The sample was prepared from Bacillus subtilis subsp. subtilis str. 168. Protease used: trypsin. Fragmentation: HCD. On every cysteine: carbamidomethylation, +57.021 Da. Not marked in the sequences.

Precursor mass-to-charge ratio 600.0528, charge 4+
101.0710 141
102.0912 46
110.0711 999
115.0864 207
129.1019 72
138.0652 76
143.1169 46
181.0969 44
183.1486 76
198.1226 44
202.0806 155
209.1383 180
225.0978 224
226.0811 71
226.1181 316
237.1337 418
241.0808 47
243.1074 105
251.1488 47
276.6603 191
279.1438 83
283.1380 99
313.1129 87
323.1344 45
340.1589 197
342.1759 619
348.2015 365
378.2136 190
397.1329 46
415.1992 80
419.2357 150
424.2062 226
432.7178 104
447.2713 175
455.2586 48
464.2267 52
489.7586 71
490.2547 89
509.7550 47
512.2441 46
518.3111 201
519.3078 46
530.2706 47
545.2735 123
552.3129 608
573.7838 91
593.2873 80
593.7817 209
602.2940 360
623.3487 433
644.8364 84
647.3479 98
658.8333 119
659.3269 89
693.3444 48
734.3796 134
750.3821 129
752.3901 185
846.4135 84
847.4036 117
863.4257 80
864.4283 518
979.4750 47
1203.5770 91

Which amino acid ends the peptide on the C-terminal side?
Serine, written S.

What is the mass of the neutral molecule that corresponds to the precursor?
Applying (m/z − 1.00728) × 4 yields 2396.182 Da.

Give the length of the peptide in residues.
It has 23 residues.

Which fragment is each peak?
{"342.18": "y3", "455.26": "y4", "552.31": "y5", "276.66": "y5^2", "623.35": "y6", "752.39": "y7", "225.10": "b2", "750.38": "b7", "864.43": "b8", "432.72": "b8^2", "545.27": "b10^2", "573.78": "b11^2", "1203.58": "b12", "602.29": "b12^2", "658.83": "b13^2", "734.38": "y7-H2O", "863.43": "y8-NH3", "846.41": "b8-H2O", "847.40": "b8-NH3", "424.21": "b8-NH3^2", "593.29": "b12-H2O^2", "593.78": "b12-NH3^2", "693.34": "b14-H2O^2", "198.12": "int(PQ-CO)", "202.08": "int(SN)", "209.14": "int(HV-CO)", "226.12": "int(PQ)", "237.13": "int(HV)", "243.11": "int(NQ)", "251.15": "int(IH)", "283.14": "int(ANP)", "340.16": "int(NPQ)", "348.20": "int(PIH)", "419.24": "int(APIH)", "447.27": "int(PIHV)", "512.24": "int(PTQAN)", "101.07": "immonium Q", "110.07": "immonium H"}

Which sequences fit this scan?
HSKPTQANPQGGISNQEAPIHVS (confident, 99%)

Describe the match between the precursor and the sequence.
Theoretical m/z 600.0531; mass error -0.5 ppm.

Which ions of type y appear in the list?
y3, y4, y5, y6 and y7.

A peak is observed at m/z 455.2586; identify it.
mz=455.2586; ion=y4; description=the last 4 residues (IHVS), charge 1+

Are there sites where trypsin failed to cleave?
No site was missed.